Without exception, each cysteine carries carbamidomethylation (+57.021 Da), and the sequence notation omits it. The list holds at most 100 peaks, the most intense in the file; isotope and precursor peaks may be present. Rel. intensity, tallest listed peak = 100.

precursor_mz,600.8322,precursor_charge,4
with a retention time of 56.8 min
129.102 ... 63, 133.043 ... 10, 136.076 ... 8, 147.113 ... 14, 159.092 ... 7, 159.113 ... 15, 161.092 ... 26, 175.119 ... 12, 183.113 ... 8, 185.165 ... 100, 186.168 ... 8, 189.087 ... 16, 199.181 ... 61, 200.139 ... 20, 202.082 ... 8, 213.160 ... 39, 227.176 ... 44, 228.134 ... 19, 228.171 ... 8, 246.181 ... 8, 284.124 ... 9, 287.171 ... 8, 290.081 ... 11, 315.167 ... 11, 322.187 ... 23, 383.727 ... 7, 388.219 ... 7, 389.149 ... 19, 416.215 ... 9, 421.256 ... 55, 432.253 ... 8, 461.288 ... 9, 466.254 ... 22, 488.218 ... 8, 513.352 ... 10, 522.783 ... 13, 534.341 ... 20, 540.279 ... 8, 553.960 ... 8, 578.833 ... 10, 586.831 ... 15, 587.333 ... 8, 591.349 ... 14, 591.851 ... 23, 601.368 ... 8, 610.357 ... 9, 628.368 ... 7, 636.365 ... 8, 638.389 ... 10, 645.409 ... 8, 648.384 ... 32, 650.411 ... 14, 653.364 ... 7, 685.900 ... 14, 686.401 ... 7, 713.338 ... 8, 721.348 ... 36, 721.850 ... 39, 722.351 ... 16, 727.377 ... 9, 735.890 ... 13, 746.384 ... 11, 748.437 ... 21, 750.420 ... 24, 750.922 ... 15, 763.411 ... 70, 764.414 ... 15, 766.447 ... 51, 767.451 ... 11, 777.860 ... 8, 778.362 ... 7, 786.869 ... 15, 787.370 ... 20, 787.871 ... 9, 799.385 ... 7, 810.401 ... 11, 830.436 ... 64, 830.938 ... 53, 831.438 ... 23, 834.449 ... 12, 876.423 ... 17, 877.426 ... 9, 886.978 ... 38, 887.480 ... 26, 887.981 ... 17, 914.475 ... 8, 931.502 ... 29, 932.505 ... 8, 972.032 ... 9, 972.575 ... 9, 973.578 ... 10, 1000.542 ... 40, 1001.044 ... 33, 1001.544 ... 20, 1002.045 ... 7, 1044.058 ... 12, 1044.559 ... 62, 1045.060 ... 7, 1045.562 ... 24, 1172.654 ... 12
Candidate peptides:
- VITSGGLICEVVKPEEDSIKVK 0.99
Molecular formula: C105H182N26O35S
Calculated mass: 2399.2982 Da
Share of listed intensity explained: 46%
Cleavages seen: 13 of 21
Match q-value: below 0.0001
Species: Sulfurospirillum multivorans
Marked peaks:
- y1-H2O, 129.102
- imm C(cam), 133.043
- y1, 147.113
- a2, 185.165
- a2 13C, 186.168
- internal SGG, 202.082
- b2, 213.160
- internal GGL, 228.134
- y2-H2O, 228.171
- y2, 246.181
- internal SGGL, 315.167
- internal CEV, 389.149
- internal CEVV, 488.218
- y9^2, 522.783
- y14^3, 553.960
- y10^2, 586.831
- y10^2 13C, 587.333
- b7-H2O, 610.357
- b7, 628.368
- y11^2, 636.365
- y12^2, 685.900
- y12^2 13C, 686.401
- y13^2, 750.420
- y13^2 13C, 750.922
- y14^2, 830.436
- y14^2 13C, 830.938
- y14^2 13C2, 831.438
- y15^2, 886.978
- y15^2 13C, 887.480
- y15^2 13C2, 887.981
- y17^2, 972.032
- y18^2, 1000.542
- y18^2 13C, 1001.044
- y18^2 13C2, 1001.544
- y18^2 13C3, 1002.045
- y19^2, 1044.058
- y9, 1044.559
- y9 13C, 1045.562
- y10, 1172.654

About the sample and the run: Species listed for the study: Sulfurospirillum multivorans and Sulfurospirillum cavolei NBRC 109482. Conditions of this sample: material: cells; extract: crude extract, short SDS gel cleanup. The peptides come from proteins digested with trypsin. Instrument: Orbitrap Fusion (fragmentation by HCD).